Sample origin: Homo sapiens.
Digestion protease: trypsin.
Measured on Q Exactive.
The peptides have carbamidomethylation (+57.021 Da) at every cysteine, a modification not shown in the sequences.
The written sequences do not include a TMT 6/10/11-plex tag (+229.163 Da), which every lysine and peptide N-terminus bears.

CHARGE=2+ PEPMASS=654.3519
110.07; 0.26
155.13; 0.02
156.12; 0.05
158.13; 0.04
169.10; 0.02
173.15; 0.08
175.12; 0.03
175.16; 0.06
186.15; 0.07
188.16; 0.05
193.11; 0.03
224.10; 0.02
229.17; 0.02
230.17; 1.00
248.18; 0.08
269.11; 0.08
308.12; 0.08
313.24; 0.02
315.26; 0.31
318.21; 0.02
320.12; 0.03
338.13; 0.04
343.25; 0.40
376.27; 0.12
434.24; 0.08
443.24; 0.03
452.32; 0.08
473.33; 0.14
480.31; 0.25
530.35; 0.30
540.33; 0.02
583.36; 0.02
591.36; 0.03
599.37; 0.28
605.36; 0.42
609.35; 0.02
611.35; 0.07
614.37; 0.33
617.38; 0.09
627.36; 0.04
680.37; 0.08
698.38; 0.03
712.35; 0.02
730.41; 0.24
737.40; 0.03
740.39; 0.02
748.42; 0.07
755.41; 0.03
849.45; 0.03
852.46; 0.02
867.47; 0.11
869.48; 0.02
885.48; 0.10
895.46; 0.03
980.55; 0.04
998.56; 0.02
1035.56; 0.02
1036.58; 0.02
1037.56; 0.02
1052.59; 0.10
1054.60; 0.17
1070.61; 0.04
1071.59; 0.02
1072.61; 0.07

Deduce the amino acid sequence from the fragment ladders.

The precursor ion at m/z 654.3519 carries charge 2+, so its neutral mass is 1306.689 Da.

y series, read from the C-terminus, beginning at water plus a proton (19.018):
y1 376.27: +357.25 = K(+229.16)
y2 473.33: +97.06 = P
y3 530.35: +57.02 = G
Difference between MH+ and the last y ion: 777.35 = an unread stretch

b series, read from the N-terminus, starting from a proton (1.007):
b1 343.25: +342.24 = L/I with the terminal +229.16
b2 480.31: +137.06 = H
b3 611.35: +131.04 = M

b 611.35 plus y 530.35 differs from the neutral mass plus two protons by 167.00 = S(+79.97)

Answer: the peptide is IHMS[Phospho]GPK, with calculated mass 1306.687 Da. The steps do not tell L from I, so the letters chosen there are not shown by the ladders.

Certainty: 99%
Assigned peaks: [(230.17, "whole tag"), (605.36, "p-H3PO4++"), (343.25, "b1"), (315.26, "a1"), (530.35, "y3"), (599.37, "y4-H3PO4"), (110.07, "immonium H"), (480.31, "b2"), (730.41, "y5-H3PO4"), (473.33, "y2"), (376.27, "y1"), (867.47, "y6-H3PO4"), (452.32, "a2"), (269.11, "internal-HM"), (434.24, "y6-H3PO4++"), (680.37, "b4-H3PO4"), (611.35, "b3"), (737.40, "b5-H3PO4"), (583.36, "a3")]